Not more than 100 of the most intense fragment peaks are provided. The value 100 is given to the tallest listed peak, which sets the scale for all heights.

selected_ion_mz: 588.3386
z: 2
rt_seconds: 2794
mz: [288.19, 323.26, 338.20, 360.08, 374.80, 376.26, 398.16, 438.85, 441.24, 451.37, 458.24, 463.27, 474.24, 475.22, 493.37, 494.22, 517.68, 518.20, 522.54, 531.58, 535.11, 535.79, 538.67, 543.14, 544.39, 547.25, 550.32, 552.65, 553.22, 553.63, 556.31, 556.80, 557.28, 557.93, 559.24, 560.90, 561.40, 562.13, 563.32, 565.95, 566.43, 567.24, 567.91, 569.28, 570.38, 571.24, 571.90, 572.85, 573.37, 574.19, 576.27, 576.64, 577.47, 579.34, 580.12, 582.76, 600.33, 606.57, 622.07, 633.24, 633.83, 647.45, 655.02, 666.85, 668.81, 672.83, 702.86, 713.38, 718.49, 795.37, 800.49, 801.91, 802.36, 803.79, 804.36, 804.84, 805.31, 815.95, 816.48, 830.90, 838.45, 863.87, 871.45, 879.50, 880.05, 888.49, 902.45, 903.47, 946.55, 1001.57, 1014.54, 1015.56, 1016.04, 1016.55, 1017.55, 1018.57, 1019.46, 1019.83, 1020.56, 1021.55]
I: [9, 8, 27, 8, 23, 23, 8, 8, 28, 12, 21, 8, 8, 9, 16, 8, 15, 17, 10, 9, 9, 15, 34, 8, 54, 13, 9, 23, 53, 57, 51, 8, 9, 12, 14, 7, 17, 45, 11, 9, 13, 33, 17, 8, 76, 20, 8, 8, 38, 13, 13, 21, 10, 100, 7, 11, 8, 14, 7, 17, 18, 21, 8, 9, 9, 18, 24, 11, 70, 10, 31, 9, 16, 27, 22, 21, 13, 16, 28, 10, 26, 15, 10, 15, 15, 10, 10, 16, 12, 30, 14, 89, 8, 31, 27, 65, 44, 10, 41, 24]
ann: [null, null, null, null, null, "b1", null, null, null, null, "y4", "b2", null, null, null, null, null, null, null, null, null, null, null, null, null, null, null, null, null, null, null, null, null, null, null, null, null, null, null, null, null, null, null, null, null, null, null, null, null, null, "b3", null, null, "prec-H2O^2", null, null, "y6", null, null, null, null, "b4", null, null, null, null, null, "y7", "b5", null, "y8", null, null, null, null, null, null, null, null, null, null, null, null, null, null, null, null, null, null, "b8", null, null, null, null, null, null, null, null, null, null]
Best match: [+304.2071]-ASLAAPGER
Confidence in the match: probable, 90%
PTMs: a TMTpro tag on the N-terminus
Taxon: Streptomyces formicae
Order not fixed by the main ion series: P6-E8

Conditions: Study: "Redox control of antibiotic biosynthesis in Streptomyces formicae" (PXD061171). Derived from Streptomyces formicae. Sample conditions: material: whole-cell biomass; medium: SFM agar; time: 5 days growth. For digestion, trypsin was used. Fragmentation by CID; spectra measured on Orbitrap Eclipse. MS2 resolution: low (0.5 m/z tolerance).